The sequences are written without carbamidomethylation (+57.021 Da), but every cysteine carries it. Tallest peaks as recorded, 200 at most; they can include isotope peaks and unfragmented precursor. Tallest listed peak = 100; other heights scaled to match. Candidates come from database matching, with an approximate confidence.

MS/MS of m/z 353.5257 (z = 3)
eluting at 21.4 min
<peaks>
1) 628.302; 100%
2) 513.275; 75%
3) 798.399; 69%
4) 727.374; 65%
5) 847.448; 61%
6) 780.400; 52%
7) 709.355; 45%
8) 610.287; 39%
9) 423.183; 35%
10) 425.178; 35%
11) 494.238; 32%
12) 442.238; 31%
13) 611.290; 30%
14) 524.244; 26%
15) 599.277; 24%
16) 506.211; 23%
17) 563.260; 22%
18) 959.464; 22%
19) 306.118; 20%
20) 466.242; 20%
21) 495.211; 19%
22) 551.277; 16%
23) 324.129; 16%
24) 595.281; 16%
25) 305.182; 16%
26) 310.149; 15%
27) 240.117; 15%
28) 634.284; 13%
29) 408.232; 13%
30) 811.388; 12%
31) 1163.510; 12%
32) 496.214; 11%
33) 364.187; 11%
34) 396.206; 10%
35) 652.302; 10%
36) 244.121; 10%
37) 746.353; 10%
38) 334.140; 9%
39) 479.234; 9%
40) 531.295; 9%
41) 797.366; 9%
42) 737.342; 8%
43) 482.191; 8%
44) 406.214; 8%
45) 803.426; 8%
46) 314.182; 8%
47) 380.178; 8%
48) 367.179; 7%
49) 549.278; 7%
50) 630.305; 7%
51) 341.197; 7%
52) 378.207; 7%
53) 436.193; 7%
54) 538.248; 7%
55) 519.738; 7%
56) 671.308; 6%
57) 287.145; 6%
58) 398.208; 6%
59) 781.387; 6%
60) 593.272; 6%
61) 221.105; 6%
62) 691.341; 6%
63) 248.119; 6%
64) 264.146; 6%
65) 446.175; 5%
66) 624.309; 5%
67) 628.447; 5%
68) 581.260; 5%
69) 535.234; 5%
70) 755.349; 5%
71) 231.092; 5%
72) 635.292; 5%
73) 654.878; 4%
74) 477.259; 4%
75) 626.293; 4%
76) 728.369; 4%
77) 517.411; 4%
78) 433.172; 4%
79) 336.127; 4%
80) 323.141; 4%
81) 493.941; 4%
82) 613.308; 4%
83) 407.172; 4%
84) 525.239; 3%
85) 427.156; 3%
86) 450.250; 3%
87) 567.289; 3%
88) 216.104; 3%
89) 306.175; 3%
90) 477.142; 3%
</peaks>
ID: IFAVDAHTGK, 0.99
Mods: none
Molecular formula: C48H75N13O14
Error: -0.4 ppm
Intensity explained: 45%
Cleavages seen: 6 of 9
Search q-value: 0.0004
Precursor neutral mass: 1057.555 Da
Residues the ladder does not order: I1-F2, T8-K10
Peak identities:
mz,ion
305.182,y3
310.149,internal AHT
314.182,b3-H2O
324.129,internal DAH
364.187,y7^2
425.178,internal DAHT
442.238,y4
513.275,y5
610.287,y6-H2O
611.290,y6-H2O M+1
628.302,y6
709.355,y7-H2O
727.374,y7
780.400,y8-H2O
781.387,y8-NH3
798.399,y8

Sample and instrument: The digesting enzyme was trypsin. For these measurements the instrument was timsTOF Pro.